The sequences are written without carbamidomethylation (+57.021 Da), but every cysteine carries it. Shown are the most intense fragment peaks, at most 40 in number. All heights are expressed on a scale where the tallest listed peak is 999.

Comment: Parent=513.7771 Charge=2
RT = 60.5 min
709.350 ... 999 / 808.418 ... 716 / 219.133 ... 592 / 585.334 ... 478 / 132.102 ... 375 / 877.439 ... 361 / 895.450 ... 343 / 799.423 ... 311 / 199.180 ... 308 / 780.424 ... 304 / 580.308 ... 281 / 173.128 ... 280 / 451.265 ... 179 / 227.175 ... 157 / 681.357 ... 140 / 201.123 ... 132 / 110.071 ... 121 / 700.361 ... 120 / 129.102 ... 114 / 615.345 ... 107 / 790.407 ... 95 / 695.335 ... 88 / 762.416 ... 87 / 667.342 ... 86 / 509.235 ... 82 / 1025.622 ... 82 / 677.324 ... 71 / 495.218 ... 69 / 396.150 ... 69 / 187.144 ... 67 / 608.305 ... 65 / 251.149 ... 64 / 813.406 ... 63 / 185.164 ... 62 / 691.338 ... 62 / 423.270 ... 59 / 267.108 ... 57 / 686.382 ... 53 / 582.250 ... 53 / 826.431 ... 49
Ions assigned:
132.102,y1 +L
219.133,y2 +S
826.431,y7
201.123,b2 +SL
451.265,b4 +LH
580.308,b5 +E
709.350,b6 +E
808.418,b7 +V
895.450,b8 +S
695.335,y6-H2O
691.338,b6-H2O
790.407,b7-H2O
877.439,b8-H2O
173.128,a2
423.270,a4
681.357,a6
780.424,a7
199.180,internal LL-CO
227.175,internal LL
251.149,internal LH
267.108,internal HE
396.150,internal HEE
495.218,internal HEEV
509.235,internal LHEE
110.071,imm H
Call: SLLHEEVSL
Match probability: 99%
Elemental formula: C45H75N11O16
Mass error: +0.3 ppm
Intensity explained: 77%
Backbone bonds with an ion: 6 of 8
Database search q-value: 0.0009
Observed mass: 1025.540 Da
Order not shown by the fragments: S1-L2, L3-H4

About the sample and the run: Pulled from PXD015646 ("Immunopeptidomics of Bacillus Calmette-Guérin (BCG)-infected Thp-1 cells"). The sample: organism: Homo sapiens infected with Mycobacterium bovis BCG; strain: THP-1; material: macrophage-like cells (PMA-differentiated); treatment: infection with BCG-GFP; extract: HLA class I-bound peptides (W6/32 immunoprecipitation); fraction: pooled even HPLC fractions. Which protease was used? None; the peptides were measured undigested. MS/MS acquired on Orbitrap Fusion Lumos.